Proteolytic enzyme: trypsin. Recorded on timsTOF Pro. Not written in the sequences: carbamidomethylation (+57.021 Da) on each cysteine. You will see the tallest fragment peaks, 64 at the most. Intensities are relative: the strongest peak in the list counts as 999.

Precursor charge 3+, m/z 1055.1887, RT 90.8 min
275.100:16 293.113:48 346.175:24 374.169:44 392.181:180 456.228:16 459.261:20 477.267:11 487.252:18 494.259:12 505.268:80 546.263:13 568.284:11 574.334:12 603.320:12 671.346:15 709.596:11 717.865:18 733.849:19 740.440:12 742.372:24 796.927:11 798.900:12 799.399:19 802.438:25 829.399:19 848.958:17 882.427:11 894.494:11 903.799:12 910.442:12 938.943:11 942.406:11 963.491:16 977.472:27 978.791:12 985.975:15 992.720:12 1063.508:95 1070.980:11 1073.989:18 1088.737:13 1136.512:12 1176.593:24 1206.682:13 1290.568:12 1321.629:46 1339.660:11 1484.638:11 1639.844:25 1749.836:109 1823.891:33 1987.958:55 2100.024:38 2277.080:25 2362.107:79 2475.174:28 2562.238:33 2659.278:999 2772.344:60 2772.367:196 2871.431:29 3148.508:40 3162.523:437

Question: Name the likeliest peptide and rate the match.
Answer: EYVLPSLSIHM(ox)QPQANYISFSTFEAFK [0.99]

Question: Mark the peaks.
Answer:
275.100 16 b2-H2O
293.113 48 b2
346.175 24 ?
374.169 44 b3-H2O
392.181 180 b3
456.228 16 ?
459.261 20 ?
477.267 11 a4
487.252 18 b4-H2O
494.259 12 y4
505.268 80 b4
546.263 13 ?
568.284 11 ?
574.334 12 ?
603.320 12 ?
671.346 15 b6-H2O
709.596 11 ?
717.865 18 ?
733.849 19 ?
740.440 12 ?
742.372 24 y6
796.927 11 ?
798.900 12 ?
799.399 19 ?
802.438 25 b7
829.399 19 y7
848.958 17 ?
882.427 11 ?
894.494 11 ?
903.799 12 ?
910.442 12 ?
938.943 11 ?
942.406 11 ?
963.491 16 ?
977.472 27 ?
978.791 12 ?
985.975 15 b17-NH3++
992.720 12 ?
1063.508 95 y9
1070.980 11 ?
1073.989 18 ?
1088.737 13 ?
1136.512 12 ?
1176.593 24 y10
1206.682 13 ?
1290.568 12 ?
1321.629 46 y11-H2O
1339.660 11 y11
1484.638 11 ?
1639.844 25 ?
1749.836 109 y15
1823.891 33 ?
1987.958 55 b17
2100.024 38 ?
2277.080 25 ?
2362.107 79 y20
2475.174 28 y21
2562.238 33 y22
2659.278 999 y23
2772.344 60 ?
2772.367 196 y24
2871.431 29 y25
3148.508 40 ?
3162.523 437 ?

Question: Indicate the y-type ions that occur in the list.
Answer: y4, y6, y7, y9, y10, y11, y15, y20, y21, y22, y23, y24 and y25.